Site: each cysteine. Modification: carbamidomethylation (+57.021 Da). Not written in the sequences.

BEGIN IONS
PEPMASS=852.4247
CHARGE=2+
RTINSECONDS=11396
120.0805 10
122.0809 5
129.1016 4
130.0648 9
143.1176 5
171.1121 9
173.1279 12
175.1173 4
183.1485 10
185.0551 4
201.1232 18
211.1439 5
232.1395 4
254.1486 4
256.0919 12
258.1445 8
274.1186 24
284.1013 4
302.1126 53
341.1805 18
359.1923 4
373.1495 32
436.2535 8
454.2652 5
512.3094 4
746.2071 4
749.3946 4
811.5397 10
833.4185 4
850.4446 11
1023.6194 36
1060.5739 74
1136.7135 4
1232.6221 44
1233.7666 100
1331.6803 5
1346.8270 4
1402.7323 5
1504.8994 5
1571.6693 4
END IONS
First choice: DWAVGDPLTQEIFGR
Confidence in the match: confident, 99%
Other possibilities: none found
PTMs: none; Backbone bonds with an ion: 8 of 14; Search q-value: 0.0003; Observed mass: 1702.835 Da
Assigned peaks:
  120.0805 Imm-F
  143.1176 internal-AV-CO
  171.1121 internal-AV
  175.1173 y1
  183.1485 internal-PL-CO
  211.1439 internal-PL
  232.1395 y2
  274.1186 a2
  284.1013 b2-H2O
  302.1126 b2
  373.1495 b3
  749.3946 y6
  833.4185 y7-NH3
  850.4446 y7
  1060.5739 y9
  1232.6221 y11
  1331.6803 y12
  1402.7323 y13

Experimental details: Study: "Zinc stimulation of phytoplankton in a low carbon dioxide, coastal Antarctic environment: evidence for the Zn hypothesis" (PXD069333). Sample details: organism: marine phytoplankton community (marine metagenome); material: seawater particulate biomass on GFF filter; setting: coastal Antarctic surface ocean, shipboard incubation. Digestion was done with trypsin. The peptides were measured on Orbitrap Fusion.